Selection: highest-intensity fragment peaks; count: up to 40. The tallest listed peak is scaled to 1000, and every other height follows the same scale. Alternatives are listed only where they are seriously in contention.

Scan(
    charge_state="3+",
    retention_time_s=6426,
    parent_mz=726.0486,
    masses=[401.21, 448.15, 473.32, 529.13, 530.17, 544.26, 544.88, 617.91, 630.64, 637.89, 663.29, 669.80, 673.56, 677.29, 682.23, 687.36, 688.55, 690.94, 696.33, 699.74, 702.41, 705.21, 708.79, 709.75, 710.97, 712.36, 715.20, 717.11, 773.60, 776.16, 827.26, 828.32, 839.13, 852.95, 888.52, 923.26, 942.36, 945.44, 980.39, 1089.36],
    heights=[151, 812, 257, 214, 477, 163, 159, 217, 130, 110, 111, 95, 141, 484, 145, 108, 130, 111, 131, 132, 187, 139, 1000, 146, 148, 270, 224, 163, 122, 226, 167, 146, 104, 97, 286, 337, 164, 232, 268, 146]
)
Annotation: 401.21 is y3+ +ILR, 827.26 is y7+, 942.36 is y8+ +D, 1089.36 is y9+ +F, 673.56 is y11++ +QE, 529.13 is b3+ +(tmt)-AEV, 715.20 is b4+ +W, 617.91 is b8++, 773.60 is b11++ +DPV, 888.52 is b13++ +MV, 712.36 is y6-H2O+
ID: (tmt)-AEVWDQEFDPVMVILR
Certainty: 90%
Molecular formula: C97[13C]4H155N22[15N]O28S
Theoretical neutral mass: 2175.1237 Da
Matched intensity: 24%
Bonds covered: 8 of 15
Species: Mus musculus
Measured neutral mass: 2175.124 Da

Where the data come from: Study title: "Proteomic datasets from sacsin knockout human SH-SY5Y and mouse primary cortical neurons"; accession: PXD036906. The biological material was derived from Mus musculus. The peptides come from proteins digested with trypsin. These are CID spectra. Expect fragment mass errors of up to 0.5 m/z.